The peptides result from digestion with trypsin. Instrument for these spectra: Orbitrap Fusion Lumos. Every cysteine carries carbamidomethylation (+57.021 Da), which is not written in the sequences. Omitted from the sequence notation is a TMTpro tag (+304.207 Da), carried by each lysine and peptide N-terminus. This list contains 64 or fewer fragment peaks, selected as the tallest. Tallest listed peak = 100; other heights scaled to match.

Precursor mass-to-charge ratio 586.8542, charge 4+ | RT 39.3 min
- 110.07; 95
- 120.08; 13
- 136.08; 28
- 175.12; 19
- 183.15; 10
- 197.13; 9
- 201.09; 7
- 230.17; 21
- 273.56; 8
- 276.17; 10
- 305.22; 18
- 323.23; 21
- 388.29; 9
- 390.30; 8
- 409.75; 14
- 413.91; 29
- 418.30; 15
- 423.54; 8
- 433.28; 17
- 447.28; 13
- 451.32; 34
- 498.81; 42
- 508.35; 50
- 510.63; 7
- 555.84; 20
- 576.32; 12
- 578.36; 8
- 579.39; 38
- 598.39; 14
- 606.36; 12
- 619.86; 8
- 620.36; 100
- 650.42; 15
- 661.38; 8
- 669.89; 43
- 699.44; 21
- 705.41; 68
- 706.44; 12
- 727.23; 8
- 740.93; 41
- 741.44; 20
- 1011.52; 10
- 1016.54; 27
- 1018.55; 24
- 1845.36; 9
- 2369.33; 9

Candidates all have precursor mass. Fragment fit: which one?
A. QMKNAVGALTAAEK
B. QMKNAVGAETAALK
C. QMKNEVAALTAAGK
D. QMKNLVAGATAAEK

C, QMKNEVAALTAAGK. Matched b and y ions by option: 4 for A, 4 for B, 11 for C and 4 for D.

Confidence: very strong
Annotated peaks: cleaved tag 305.22 | b1 433.28 | y1 451.32 | b3^2 498.81 | y2 508.35 | b4^2 555.84 | y3 579.39 | b5^2 620.36 | y4 650.42 | b6-NH3^2 661.38 | b6^2 669.89 | b7^2 705.41 | b8^2 740.93